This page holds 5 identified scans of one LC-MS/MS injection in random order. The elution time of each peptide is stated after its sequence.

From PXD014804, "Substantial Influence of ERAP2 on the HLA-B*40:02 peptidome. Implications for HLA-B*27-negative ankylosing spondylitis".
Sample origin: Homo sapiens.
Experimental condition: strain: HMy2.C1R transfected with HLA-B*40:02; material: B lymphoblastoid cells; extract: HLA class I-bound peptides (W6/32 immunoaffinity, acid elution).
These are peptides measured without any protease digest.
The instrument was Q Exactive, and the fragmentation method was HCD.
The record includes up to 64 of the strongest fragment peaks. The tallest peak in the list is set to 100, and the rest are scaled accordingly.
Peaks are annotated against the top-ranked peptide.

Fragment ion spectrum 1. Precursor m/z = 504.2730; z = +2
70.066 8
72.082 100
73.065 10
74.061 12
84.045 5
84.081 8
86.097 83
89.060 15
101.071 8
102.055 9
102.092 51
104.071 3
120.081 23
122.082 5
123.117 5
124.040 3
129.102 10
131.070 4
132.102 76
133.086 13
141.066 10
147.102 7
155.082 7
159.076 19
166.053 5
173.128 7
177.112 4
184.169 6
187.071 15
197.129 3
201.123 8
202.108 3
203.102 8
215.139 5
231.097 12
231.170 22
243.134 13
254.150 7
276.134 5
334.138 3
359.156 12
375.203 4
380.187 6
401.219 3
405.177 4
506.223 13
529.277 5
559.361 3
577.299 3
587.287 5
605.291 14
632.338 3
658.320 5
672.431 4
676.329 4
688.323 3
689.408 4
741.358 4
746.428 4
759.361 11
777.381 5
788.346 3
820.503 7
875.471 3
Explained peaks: y1 132.10 | y2 231.17 | b2 231.10 | b3 359.16 | b4 506.22 | b5 605.29 | b6 676.33 | b7 777.38 | b5-18 587.29 | b6-18 658.32 | b7-18 759.36 | a1 74.06 | a2 203.10 | a5 577.30 | internal TV-28 173.13 | internal TV 201.12 | internal QF 276.13 | internal QFV 375.20 | internal EQF 405.18 | Imm-V 72.08 | Imm-E-18 84.05 | Imm-L/I 86.10 | Imm-Q 101.07 | Imm-E 102.06 | Imm-F 120.08
First choice: TEQFVATVL
Conf.: 99%
RT (min): 84.7

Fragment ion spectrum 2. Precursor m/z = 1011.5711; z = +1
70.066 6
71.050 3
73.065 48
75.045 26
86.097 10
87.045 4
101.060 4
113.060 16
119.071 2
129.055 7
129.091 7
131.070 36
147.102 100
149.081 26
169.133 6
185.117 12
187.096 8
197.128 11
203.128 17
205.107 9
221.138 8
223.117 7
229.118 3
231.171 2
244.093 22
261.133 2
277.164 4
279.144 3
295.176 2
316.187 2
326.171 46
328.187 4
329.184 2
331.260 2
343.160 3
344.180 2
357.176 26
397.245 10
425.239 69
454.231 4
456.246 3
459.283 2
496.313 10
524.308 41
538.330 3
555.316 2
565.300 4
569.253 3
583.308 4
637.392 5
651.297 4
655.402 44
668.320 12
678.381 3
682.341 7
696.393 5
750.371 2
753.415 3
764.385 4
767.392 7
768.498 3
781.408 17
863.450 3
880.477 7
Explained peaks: y2 231.17 | y4 459.28 | y6 655.40 | b2 244.09 | b3 357.18 | b4 454.23 | b6 682.34 | b7 781.41 | b8 880.48 | y6-18 637.39 | b7-17 764.39 | b8-17 863.45 | a3 329.18 | a7 753.42 | internal PVE 326.17 | internal VEV 328.19 | internal PVEV 425.24 | internal PVEVV 524.31 | Imm-P 70.07 | Imm-L/I 86.10
First choice: NEIPVEVVL
Conf.: 99%
RT (min): 93.9

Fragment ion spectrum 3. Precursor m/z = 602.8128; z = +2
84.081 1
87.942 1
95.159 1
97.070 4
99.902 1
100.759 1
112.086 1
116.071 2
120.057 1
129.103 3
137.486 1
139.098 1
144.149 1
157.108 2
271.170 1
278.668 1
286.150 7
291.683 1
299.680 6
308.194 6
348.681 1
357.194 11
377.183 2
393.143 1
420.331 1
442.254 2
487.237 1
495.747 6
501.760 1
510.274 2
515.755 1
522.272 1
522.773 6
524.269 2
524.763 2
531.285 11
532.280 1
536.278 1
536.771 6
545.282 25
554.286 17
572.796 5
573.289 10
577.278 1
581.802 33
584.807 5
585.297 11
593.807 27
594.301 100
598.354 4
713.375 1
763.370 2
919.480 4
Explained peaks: y1 116.07 | y6 763.37 | y7 919.48 | y8^2+ 524.76 | b2 286.15 | b3 442.25 | b4 598.35 | b4^2+ 299.68 | b5 713.38 | b5^2+ 357.19 | b7^2+ 495.75 | b8^2+ 545.28 | y8-18^2+ 515.76 | b5-17^2+ 348.68 | b7-17^2+ 487.24 | b8-18^2+ 536.28 | b8-17^2+ 536.77 | precursor-18^2+ 593.81 | precursor-17^2+ 594.30 | internal NYV 377.18 | internal DNY 393.14 | Imm-R-17 112.09
First choice: RERRDNYVP
Conf.: 99%
RT (min): 25.8

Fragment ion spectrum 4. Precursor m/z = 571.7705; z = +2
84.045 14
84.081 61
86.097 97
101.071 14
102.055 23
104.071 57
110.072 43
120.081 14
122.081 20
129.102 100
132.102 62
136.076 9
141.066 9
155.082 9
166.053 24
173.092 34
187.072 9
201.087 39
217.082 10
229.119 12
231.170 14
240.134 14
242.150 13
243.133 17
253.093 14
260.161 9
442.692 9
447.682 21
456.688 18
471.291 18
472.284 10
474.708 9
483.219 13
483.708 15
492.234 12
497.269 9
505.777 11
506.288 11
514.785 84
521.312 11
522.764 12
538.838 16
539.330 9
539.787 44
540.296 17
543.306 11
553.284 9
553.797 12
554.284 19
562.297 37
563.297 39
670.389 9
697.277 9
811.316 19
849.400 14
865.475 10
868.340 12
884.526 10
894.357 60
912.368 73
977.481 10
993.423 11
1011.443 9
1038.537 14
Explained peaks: y1 132.10 | y2 231.17 | b2 201.09 | b6 697.28 | b7 811.32 | b8 912.37 | b8^2+ 456.69 | b9 1011.44 | b8-18 894.36 | b8-18^2+ 447.68 | b9-18 993.42 | a2 173.09 | Imm-E-18 84.05 | Imm-L/I 86.10 | Imm-E 102.06 | Imm-H 110.07
First choice: AETEHENTVL
Conf.: 98%
RT (min): 36.7

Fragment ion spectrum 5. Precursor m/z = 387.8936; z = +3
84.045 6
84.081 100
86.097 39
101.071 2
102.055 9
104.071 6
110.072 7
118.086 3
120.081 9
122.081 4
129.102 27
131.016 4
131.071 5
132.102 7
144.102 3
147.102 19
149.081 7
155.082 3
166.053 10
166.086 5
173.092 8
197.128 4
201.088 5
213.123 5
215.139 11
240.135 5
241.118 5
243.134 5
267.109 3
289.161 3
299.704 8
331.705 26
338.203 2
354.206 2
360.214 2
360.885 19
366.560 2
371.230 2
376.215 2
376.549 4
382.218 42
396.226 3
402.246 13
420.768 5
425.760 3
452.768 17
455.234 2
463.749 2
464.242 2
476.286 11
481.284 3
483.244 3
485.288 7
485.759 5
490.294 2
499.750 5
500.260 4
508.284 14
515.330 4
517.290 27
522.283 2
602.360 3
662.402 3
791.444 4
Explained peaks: y1 166.05 | y5 662.40 | y5^2+ 331.71 | y6 791.44 | y6^2+ 396.23 | y7^2+ 452.77 | y8^2+ 517.29 | b3 371.23 | y2-64 215.14 | y5-64^2+ 299.70 | y7-64^2+ 420.77 | y8-64^2+ 485.29 | y8-18^2+ 508.28 | b2-18 240.14 | b2-17 241.12 | b3-17 354.21 | b4-17 483.24 | precursor-64^3+ 366.56 | precursor-17^3+ 382.22 | Imm-E-18 84.05 | Imm-K-17 84.08 | Imm-L/I 86.10 | Imm-E 102.06
First choice: KELEVRKLM[Oxidation]
Conf.: 99%
RT (min): 31.0